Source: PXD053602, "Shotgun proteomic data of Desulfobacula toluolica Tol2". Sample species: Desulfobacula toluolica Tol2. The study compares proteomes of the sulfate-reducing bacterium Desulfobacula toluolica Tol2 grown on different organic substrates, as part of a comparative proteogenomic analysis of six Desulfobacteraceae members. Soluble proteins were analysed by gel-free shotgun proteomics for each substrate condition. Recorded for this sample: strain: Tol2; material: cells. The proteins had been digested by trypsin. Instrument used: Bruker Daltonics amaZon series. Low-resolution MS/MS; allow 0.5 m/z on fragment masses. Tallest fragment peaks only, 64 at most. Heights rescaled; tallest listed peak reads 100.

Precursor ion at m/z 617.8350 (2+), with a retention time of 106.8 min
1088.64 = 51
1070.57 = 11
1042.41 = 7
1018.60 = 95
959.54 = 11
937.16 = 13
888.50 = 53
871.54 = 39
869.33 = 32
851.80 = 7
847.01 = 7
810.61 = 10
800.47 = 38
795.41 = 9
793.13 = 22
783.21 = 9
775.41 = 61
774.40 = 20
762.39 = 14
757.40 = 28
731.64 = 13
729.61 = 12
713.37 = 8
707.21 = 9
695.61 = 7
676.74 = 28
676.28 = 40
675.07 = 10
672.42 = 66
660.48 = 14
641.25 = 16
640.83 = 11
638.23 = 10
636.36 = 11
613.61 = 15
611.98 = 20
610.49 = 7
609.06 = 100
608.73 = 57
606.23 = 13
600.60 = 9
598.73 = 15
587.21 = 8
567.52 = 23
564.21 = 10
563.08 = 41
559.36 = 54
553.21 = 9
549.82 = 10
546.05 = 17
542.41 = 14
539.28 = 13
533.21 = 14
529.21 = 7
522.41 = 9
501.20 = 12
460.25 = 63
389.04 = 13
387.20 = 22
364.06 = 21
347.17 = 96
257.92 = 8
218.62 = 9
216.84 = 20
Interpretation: TDFAQLVIAEK, probability 99%
Elemental formula: C56H91N13O18; Calculated mass: 1233.6605 Da; Precursor mass error: -4.1 ppm; Explained intensity: 56%; Cleavages seen: 10 of 10; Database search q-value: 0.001; Protein match: Uncharacterized protein, related to rhodanese (TOL2_C28060, K0NHX4); Residues: 43-53; Neutral mass: 1233.655 Da
Matched peaks: y3 (347.17), b3 (364.06), y4 (460.25), y5 (559.36), y10++ (567.52), parent-H2O++ (609.06), y6 (672.42), b6 (676.28), b7-H2O (757.40), b7 (775.41), y7 (800.47), y8 (871.54), b8 (888.50), b9 (959.54), y9 (1018.60), b10-H2O (1070.57), b10 (1088.64)